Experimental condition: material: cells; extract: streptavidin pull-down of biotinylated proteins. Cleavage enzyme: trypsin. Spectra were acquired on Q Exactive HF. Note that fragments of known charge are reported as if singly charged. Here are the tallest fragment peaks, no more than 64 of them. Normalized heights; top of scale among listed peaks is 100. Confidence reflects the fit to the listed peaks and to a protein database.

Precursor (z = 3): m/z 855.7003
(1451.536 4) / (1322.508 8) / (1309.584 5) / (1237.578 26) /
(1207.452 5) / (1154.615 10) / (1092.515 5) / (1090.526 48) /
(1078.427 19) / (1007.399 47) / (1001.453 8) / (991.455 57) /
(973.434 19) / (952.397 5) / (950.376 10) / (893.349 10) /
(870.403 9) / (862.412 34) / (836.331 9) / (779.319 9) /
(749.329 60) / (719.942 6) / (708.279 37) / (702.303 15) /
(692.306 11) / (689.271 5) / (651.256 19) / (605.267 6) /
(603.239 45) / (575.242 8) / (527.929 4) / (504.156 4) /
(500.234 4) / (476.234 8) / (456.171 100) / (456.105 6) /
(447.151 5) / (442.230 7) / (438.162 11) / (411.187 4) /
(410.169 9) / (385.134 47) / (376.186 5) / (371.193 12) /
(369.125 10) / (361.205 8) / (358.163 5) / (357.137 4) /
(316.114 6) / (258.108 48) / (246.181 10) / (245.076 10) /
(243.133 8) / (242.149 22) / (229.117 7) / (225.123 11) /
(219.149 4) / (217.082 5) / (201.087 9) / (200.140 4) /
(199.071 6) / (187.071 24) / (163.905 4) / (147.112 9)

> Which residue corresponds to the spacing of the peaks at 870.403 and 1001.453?
The difference is 131.050, which corresponds to methionine (M), residue mass 131.040.

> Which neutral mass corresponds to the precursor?
Applying (m/z − 1.00728) × 3 yields 2564.079 Da.

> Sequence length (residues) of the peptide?
Peptide length = 26 residues.

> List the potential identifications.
{"LQEALDAEMLEDEAGGGGAGPGGAC[+119.0041]K": "90%"}

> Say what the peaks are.
147.112 -> y1+ +K | 369.125 -> y2+ +C[+119.0041] | 651.256 -> y6+ | 708.279 -> y7+ +G | 779.319 -> y8+ +A | 836.331 -> y9+ +G | 893.349 -> y10+ +G | 950.376 -> y11+ +G | 1007.399 -> y12+ +G | 1078.427 -> y13+ +A | 1322.508 -> y15+ +DE | 1451.536 -> y16+ +E | 242.149 -> b2+ +LQ | 371.193 -> b3+ +E | 442.230 -> b4+ +A | 870.403 -> b8+ | 1001.453 -> b9+ +M | 225.123 -> b2-NH3+ | 258.108 -> internal EAG | 316.114 -> internal DAE | 447.151 -> internal DAEM